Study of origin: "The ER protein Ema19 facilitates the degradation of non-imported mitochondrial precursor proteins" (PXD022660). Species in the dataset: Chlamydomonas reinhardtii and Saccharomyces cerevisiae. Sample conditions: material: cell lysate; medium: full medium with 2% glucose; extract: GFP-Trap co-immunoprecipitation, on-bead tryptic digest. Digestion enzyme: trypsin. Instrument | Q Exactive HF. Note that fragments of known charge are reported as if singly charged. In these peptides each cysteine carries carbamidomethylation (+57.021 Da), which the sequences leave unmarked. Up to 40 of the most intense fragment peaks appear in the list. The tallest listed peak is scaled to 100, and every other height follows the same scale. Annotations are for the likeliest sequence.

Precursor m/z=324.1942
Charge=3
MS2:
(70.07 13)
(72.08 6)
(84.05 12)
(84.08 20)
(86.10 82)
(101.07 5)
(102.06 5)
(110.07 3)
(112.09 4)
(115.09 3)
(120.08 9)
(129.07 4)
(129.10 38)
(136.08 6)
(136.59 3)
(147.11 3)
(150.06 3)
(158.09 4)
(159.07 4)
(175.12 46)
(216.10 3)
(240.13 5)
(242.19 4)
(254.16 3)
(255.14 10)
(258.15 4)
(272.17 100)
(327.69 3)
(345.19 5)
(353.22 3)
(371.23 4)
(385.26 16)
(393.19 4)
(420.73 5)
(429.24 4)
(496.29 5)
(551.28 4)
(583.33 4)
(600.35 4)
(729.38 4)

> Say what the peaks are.
y2: 272.17
imm L/I: 86.10
y1: 175.12
imm K-NH3: 84.08
y3: 385.26
imm P: 70.07
imm E-H2O: 84.05
y2-NH3: 255.14
y7-NH3^2+: 420.73
y4-NH3: 496.29
imm Q: 101.07
imm E: 102.06
y1-NH3: 158.09
y5-NH3: 583.33
y6: 729.38
b2: 242.19
y7^2+: 429.24
b3: 371.23
imm R-NH3: 112.09
y5: 600.35
b3-H2O: 353.22
y2^2+: 136.59
y2-H2O: 254.16
SQ internal: 216.10

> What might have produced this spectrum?
LKESQLPR (high)

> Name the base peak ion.
The peak at m/z 272.17 is the ion y2, which here means the last 2 residues (PR), charge 1+.

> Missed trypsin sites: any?
1, after K2.